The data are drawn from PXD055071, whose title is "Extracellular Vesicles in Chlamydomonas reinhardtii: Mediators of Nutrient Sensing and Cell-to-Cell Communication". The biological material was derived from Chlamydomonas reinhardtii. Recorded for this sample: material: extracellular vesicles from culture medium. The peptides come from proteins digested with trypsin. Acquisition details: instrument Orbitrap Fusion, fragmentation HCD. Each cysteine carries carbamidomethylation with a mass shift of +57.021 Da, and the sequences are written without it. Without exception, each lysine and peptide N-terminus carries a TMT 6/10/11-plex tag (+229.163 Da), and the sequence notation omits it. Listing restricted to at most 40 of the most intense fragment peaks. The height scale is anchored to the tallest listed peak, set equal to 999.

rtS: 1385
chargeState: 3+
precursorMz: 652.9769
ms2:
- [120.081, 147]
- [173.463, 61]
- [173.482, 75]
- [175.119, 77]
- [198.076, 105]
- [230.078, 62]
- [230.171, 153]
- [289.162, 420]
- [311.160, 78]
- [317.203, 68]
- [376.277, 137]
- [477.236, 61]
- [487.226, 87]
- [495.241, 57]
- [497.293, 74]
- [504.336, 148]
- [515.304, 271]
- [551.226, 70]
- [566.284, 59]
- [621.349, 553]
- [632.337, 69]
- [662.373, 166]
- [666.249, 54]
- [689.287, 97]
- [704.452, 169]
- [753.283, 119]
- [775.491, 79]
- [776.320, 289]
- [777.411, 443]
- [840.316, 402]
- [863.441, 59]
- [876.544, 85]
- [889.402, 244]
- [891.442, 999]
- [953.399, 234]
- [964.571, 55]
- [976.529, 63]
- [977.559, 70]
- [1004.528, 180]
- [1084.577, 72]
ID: SPTFDNILSSDM[+15.9949]N[+0.9840]NR (firm)
Mods: oxidation on M12 and deamidation on N13 | Theoretical neutral mass: 1955.9098 Da | Precursor mass error: -0.5 ppm | Share of listed intensity explained: 64% | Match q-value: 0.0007 | Protein's organism: Chlamydomonas reinhardtii | Precursor neutral mass: 1955.909 Da
Peak annotations: b6 891.442; y2 289.162; y7 840.316; y7-CH4SO 776.320; b3 515.304; y8-CH4SO 889.402; y8 953.399; b7 1004.528; b4 662.373; cleaved tag 230.171; imm. F 120.081; y6 753.283; y6-CH4SO 689.287; y4-CH4SO 487.226; y1 175.119; b3-H2O 497.293; y4 551.226; b1 317.203; a7 976.529; DN internal 230.078; y5 666.249